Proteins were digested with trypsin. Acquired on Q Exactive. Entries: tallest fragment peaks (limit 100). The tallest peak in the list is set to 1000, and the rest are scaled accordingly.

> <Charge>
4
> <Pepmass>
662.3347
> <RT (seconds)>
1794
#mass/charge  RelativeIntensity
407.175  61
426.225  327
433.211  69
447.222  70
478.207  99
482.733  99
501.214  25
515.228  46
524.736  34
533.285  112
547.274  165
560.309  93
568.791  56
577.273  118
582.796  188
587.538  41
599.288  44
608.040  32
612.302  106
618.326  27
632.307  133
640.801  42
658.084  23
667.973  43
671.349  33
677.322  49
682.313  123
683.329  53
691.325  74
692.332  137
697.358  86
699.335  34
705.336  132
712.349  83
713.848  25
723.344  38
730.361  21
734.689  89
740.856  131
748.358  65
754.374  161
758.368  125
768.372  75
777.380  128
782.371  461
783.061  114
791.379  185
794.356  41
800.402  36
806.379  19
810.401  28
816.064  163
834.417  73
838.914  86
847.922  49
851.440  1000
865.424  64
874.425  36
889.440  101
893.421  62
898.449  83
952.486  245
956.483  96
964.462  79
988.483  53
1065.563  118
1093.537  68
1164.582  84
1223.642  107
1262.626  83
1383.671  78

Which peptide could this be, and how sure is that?
  SLVAYHEVGHAVC(cam)GTLTPGHDAVQK	very high, 99%

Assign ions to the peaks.
851.440: y8+, 782.371: b7-H2O+, 426.225: y8++, 952.486: y9+, 582.796: b11++, 791.379: b15++, 547.274: b10++, 816.064: y23+++, 754.374: y7+, 692.332: y13++, 740.856: b14++, 777.380: y15++, 758.368: b22+++, 577.273: internal-PGHDAV, 1065.563: y10+, 783.061: y22+++, 533.285: y10++, 1223.642: y12+, 612.302: y23++++, 889.440: b17-H2O++, 478.207: internal-PGHDA, 956.483: b9+, 560.309: y5+, 734.689: b21+++, 838.914: b16-H2O++, 697.358: y6+, 1164.582: b11+, 898.449: b17++, 712.349: b13++, 1383.671: y13+, 768.372: y15-H2O++, 834.417: y8-NH3+, 1093.537: b10+, 865.424: y17-H2O++, 988.483: y19++, 683.329: y13-H2O++, 847.922: b16++, 599.288: b17+++, 587.538: y22++++, 874.425: y17++, 800.402: b7+, 671.349: b6+, 501.214: internal-AYHE, 658.084: prec-NH3++++